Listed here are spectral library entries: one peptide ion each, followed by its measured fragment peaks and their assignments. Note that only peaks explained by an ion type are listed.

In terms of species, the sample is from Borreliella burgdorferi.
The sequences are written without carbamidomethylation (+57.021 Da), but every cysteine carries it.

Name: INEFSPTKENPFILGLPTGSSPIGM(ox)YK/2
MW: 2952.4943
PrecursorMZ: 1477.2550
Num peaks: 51
129.10 4 y1-H2O
228.13 4 b2
310.18 4 y2
327.20 12 int. PTK
357.18 8 b3
450.24 9 y4-CH4SO
514.23 17 y4
570.29 7 int. PTKEN
660.37 20 y6-CH4SO
724.37 30 y6
747.40 6 y7-CH4SO
811.40 10 y7
891.46 7 y9-CH4SO
898.43 5 y8
917.47 4 b8
955.46 10 y9
1046.52 20 b9
1056.50 5 y10
1089.56 60 y11-CH4SO
1132.56 4 a10
1135.55 8 y11-H2O
1143.54 5 b10-NH3
1150.12 7 y22-CH4SO²⁺
1153.56 100 y11
1160.56 43 b10
1182.12 10 y22²⁺
1193.65 4 y23-CH4SO²⁺
1202.64 6 y12-CH4SO
1225.64 5 y23²⁺
1259.66 28 y13-CH4SO
1266.64 9 y12
1323.66 39 y13
1372.75 22 y14-CH4SO
1404.68 11 b12
1436.75 44 y14
1445.26 63 parent-CH4SO²⁺
1468.25 6 parent-H2O²⁺
1468.75 14 parent-NH3²⁺
1485.83 5 y15-CH4SO
1489.77 5 a13
1517.77 23 b13
1549.83 8 y15
1630.85 19 b14
1687.87 9 b15
1729.95 16 y17-CH4SO
1772.96 8 a16
1783.94 5 b16-NH3
1793.95 18 y17
1800.96 38 b16
1843.99 5 y18-CH4SO
1908.00 7 y18
Certainty: 0.99

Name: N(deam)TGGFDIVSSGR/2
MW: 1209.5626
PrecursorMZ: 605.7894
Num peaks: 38
86.10 24 immonium L/I
120.08 31 immonium F
159.08 3 int. TG
175.12 7 y1
189.09 20 a2
199.07 14 b2-H2O
201.12 5 int. DI-CO
215.11 3 y2-NH3
216.10 9 int. TGG
217.08 15 b2
229.12 3 int. DI
232.14 6 y2
256.09 14 b3-H2O
262.12 4 int. GGF
263.10 5 int. FD
274.10 3 b3
313.12 5 b4-H2O
319.17 8 y3
320.13 4 int. GFD
331.13 8 b4
377.15 15 int. GGFD
389.18 6 y4-NH3
406.21 56 y4
450.20 6 a5
460.18 5 b5-H2O
478.20 8 b5
505.27 85 y5
575.21 5 b6-H2O
593.22 9 b6
618.36 59 y6
706.31 5 b7
715.37 3 y7-H2O
733.39 100 y7
880.45 36 y8
937.48 44 y9
976.49 4 y10-H2O
994.50 97 y10
1095.55 6 y11
Certainty: 0.99

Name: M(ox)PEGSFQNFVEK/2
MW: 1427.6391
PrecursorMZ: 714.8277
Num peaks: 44
102.05 9 immonium E
120.08 77 immonium F
129.10 57 y1-H2O
130.09 22 y1-NH3
147.11 46 y1
181.10 66 b2-CH4SO
199.11 15 int. PE-CO
217.10 12 a2
227.10 17 int. PE
243.11 9 int. QN
245.10 35 b2
258.15 58 y2-H2O
276.16 53 y2
284.12 12 int. PEG
292.13 17 int. GSF
310.14 29 b3-CH4SO
356.13 8 b3-H2O
361.19 8 int. NFV
367.16 8 b4-CH4SO
374.14 22 b3
375.22 35 y3
390.18 15 int. FQN
522.29 23 y4
601.26 11 b6-CH4SO
636.34 39 y5
641.31 23 y11²⁺
646.29 8 int. PEGSFQ
682.83 65 parent-CH4SO²⁺
729.32 13 b7-CH4SO
747.37 16 y6-NH3
764.40 26 y6
775.31 8 b7-H2O
793.32 13 b7
843.37 31 b8-CH4SO
907.37 24 b8
911.47 38 y7
990.43 22 b9-CH4SO
998.50 24 y8
1055.52 100 y9
1089.50 11 b10-CH4SO
1166.55 16 y10-H2O
1184.56 52 y10
1218.55 8 b11-CH4SO
1281.61 35 y11
Certainty: 0.99